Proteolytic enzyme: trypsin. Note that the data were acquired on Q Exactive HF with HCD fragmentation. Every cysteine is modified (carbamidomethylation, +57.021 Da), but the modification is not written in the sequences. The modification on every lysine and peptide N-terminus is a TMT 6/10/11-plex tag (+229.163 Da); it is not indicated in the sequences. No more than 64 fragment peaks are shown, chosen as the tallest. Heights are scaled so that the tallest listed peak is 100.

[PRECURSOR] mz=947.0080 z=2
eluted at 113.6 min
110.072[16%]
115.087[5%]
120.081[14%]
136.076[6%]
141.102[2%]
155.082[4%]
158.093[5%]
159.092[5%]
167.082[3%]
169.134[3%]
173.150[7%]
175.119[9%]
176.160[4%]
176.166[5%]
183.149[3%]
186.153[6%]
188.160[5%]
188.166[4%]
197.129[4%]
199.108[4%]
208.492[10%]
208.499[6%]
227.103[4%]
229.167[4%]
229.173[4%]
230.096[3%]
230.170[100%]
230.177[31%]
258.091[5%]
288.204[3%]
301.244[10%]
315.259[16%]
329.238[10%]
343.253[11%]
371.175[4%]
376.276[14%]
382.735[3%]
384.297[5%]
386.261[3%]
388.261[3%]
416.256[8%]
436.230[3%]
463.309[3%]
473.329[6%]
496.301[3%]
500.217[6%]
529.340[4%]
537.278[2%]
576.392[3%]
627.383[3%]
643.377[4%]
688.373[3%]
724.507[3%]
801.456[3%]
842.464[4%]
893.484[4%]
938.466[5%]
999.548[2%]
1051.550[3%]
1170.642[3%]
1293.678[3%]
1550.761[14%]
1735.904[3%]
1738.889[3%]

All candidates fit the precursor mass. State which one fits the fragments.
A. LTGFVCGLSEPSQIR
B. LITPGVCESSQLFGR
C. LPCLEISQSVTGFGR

LPCLEISQSVTGFGR, labeled C. Compare the matched b and y ions: 6 for A, 3 for B and 10 for C.

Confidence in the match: 0.99
Peak annotations: y1 +R = 175.119, y4 +GFG = 436.230, y5 +T = 537.278, y9 = 938.466, y10 +I = 1051.550, y12 +LE = 1293.678, y14 +PC = 1550.761, b1 +L = 343.253, b5 = 842.464, b8 +ISQ = 1170.642, y1-NH3 = 158.093, a1 = 315.259, internal-PCL = 371.175, internal-PCLE = 500.217, F immonium = 120.081, whole tag = 230.170